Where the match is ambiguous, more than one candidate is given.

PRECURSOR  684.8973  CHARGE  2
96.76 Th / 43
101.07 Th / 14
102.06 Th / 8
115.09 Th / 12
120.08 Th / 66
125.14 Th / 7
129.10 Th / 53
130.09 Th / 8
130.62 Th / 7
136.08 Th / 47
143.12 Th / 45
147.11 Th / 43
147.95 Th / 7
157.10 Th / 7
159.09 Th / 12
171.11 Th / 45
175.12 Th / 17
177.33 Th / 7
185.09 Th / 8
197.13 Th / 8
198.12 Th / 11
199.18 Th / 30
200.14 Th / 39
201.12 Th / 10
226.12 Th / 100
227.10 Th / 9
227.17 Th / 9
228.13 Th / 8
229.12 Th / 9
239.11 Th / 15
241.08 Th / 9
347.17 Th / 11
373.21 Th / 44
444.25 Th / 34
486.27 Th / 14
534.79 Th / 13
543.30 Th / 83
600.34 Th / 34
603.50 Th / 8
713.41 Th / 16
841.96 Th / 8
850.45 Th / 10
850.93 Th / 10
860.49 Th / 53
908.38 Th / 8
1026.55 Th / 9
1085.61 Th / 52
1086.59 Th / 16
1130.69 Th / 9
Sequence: GLLPQFIGVAPEK [99%]
Mods: none; Monoisotopic mass: 1367.7813 Da; Share of listed intensity explained: 70%; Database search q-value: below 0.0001; Protein match: EF-hand domain-containing protein (TRIADDRAFT_21712, B3RPL0); Neutral mass: 1367.780 Da; Order taken from the database: G1-L2, P4-Q5, P11-E12
Fragment ions: 226.12: internal PQ, 543.30: y5, 120.08: Imm-F, 860.49: y8, 129.10: y1-H2O, 1085.61: y10, 171.11: b2, 143.12: a2, 373.21: y3, 147.11: y1, 444.25: y4, 600.34: y6, 199.18: internal LL-CO, 713.41: y7, 486.27: y9-NH3^2, 101.07: Imm-Q, 534.79: y10-NH3^2, 198.12: internal PQ-CO, 227.10: internal PE, 227.17: internal LL, 228.13: internal GVA, 130.09: y1-NH3, 102.06: Imm-E, 157.10: internal GV

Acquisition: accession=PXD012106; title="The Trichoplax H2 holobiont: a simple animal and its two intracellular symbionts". Sample from Trichoplax sp. H2. Sample conditions: material: whole animals. Proteins were cut into peptides with trypsin. Acquisition: HCD on Q Exactive.